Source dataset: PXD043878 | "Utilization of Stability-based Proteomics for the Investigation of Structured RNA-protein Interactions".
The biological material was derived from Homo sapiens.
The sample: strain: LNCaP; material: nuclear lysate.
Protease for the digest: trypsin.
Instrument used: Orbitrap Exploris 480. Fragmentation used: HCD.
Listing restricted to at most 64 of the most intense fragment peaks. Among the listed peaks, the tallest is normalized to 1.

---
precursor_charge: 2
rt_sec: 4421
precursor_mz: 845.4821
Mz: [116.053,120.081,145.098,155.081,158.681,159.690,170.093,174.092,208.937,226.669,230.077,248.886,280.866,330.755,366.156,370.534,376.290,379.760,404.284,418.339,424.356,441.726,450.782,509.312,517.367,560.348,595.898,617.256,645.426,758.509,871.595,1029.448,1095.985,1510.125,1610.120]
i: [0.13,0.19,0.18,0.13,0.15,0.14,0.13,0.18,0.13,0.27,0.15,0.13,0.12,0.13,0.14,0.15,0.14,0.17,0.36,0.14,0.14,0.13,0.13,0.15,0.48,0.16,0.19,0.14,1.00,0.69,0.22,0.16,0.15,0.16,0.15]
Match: (tmtpro)-VLQLINDNTATAL
P(correct): 0.70
Close rivals: none of these, 0.30
Precursor neutral mass: 1688.950 Da
Peaks accounted for: 645.426 (b3) | 758.509 (b4) | 517.367 (b2) | 404.284 (b1) | 871.595 (b5) | 376.290 (a1)